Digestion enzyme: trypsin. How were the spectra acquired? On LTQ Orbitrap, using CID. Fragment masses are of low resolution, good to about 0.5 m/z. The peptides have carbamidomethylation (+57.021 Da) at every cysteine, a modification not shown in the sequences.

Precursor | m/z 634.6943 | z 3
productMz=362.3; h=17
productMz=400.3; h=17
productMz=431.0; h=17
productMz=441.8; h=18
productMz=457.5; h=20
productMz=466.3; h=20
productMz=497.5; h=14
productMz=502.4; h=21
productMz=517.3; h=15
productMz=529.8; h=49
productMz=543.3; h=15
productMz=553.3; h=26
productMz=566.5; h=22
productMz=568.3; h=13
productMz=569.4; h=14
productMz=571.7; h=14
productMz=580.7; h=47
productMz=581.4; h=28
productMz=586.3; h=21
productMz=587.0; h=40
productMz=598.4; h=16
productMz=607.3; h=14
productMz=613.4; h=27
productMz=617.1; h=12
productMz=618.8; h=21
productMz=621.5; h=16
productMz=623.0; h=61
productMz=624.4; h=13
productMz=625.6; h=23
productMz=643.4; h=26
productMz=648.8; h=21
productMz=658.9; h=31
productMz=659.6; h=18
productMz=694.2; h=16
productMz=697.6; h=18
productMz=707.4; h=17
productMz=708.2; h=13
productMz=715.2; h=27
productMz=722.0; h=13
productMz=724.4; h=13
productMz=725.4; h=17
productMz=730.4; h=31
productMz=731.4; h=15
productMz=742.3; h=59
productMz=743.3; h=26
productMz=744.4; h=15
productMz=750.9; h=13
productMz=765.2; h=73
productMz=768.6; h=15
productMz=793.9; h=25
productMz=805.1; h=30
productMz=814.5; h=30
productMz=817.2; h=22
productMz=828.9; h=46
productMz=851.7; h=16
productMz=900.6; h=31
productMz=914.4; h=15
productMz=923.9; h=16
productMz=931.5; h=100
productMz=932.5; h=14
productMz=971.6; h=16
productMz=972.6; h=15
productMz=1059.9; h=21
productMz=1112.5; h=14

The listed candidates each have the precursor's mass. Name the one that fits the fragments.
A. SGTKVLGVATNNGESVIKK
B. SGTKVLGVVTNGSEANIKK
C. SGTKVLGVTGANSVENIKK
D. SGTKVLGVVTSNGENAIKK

C (SGTKVLGVTGANSVENIKK). Number of matched b and y ions: 13 for A, 10 for B, 20 for C and 10 for D.

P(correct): 99%
Interpreted peaks:
ion	m/z
y_8	931.5
y_15^2+	765.2
b_8	742.3
y_11^2+	580.7
y_16^2+	828.9
b_13^2+ or y_17^3+	587.0
y_6	730.4
b_10	900.6
y_13^2+	658.9
b_17^2+	814.5
y_5-H2O	613.4
b_7	643.4
b_8 M+1	743.3
y_4	502.4
b_6	586.3
b_11	971.6
y_8-NH3	914.4
b_12^2+	543.3
y_6 M+1	731.4
y_8 M+1	932.5
b_8-H2O	724.4